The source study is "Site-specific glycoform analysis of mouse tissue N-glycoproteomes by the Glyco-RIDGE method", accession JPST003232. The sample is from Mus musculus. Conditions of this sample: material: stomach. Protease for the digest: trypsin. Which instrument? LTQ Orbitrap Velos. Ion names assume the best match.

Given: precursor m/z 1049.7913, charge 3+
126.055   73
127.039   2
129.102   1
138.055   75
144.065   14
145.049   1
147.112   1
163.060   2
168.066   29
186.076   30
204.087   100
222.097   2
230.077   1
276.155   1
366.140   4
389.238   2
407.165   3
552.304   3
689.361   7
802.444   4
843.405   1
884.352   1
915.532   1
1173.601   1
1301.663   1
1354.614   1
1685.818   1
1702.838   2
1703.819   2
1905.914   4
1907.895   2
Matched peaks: 204.087 -> HexNAc oxonium; 138.055 -> HexNAc fragment oxonium; 186.076 -> HexNAc-H2O oxonium; 168.066 -> HexNAc-2H2O oxonium; 144.065 -> HexNAc fragment oxonium; 689.361 -> y5; 1905.914 -> Y1; 366.140 -> HexHexNAc oxonium; 802.444 -> y6; 552.304 -> y4; 1702.838 -> Y0; 389.238 -> y3; 915.532 -> y7; 230.077 -> b2; 1173.601 -> y9; 276.155 -> y2; 1301.663 -> y10; 129.102 -> y1-H2O; 884.352 -> b8-NH3; 147.112 -> y1
Assignment: DNATQEEILHYLEK carrying about 1445 Da of N-glycan of unsettled composition
How sure: probable, 90%